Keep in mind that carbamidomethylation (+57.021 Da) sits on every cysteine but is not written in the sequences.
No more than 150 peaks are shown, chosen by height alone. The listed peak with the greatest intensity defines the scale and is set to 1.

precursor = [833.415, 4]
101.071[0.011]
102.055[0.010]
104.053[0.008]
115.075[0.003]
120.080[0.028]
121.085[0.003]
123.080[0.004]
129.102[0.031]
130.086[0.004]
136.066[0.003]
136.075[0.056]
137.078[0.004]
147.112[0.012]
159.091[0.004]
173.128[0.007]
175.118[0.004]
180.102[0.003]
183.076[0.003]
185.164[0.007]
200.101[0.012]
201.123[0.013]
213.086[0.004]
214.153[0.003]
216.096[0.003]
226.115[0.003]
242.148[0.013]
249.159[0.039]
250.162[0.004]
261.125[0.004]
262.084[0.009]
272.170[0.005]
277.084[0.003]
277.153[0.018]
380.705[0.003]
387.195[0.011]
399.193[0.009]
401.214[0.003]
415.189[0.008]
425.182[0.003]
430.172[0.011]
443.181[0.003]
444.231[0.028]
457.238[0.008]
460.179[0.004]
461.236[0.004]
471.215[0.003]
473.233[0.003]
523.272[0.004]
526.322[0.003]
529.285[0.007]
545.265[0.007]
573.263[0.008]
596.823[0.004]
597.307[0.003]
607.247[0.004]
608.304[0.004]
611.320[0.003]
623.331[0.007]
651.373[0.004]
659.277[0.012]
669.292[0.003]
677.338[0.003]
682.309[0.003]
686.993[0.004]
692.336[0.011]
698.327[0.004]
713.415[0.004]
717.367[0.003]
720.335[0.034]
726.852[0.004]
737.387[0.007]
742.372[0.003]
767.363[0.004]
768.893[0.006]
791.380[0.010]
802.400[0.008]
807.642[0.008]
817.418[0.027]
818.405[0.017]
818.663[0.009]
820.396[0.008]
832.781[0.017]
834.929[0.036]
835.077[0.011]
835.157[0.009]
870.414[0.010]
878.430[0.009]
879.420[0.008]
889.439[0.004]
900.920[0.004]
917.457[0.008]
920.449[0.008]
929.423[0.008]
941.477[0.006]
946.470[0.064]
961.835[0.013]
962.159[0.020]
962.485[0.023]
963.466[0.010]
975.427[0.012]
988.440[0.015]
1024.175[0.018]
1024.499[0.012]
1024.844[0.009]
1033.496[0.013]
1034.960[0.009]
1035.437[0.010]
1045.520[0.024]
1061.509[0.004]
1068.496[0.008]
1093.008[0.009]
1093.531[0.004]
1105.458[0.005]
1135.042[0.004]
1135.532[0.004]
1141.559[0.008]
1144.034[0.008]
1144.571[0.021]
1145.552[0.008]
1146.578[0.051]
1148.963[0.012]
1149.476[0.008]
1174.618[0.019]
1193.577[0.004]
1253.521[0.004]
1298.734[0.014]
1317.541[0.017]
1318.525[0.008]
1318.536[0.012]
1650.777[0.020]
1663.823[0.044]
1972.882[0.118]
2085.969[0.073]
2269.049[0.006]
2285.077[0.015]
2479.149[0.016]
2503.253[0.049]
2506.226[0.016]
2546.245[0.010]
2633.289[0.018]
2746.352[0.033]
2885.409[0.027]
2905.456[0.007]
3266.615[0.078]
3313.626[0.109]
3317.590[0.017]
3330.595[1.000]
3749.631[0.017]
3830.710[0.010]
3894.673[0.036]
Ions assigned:
y1 +K	147.112
y6(2+)	380.705
y7 +E	889.439
y8 +G	946.470
y9(2+) +V	523.272
y10 +T	1146.578
y11(2+) +V	623.331
y13(2+) +DI	737.387
y22	2546.245
y23 +S	2633.289
y23(3+)	878.430
y24 +L	2746.352
b2 +NM[+15.9949]	262.084
b6	698.327
b15(2+)	900.920
b16(2+) +G	929.423
b17 +D	1972.882
b18 +I	2085.969
b19(2+) +V	1093.008
y1-H2O	129.102
y1-NH3	130.086
b4-H2O	430.172
b8-CH4SO	818.405
b20-NH3	2269.049
b20-NH3(2+)	1135.042
p	3330.595
imm(Q)	101.071
imm(E)	102.055
imm(M)	104.053
imm(F)	120.080
imm(F)+i	121.085
ID: NM[+15.9949]SVHLSPCFRDVQIGDIVTVGECRPLSK
Estimated confidence: probable, 90%
Precursor neutral mass: 3329.631 Da

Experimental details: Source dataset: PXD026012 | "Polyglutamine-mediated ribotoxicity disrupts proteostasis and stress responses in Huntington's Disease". The study's record names Homo sapiens and Mus musculus. Experimental condition: method: HCD, Orbitrap MS/MS peak list (MaxQuant). Digest: trypsin. Multiply charged fragments may be listed at their singly charged m/z, since the data were charge-deconvoluted.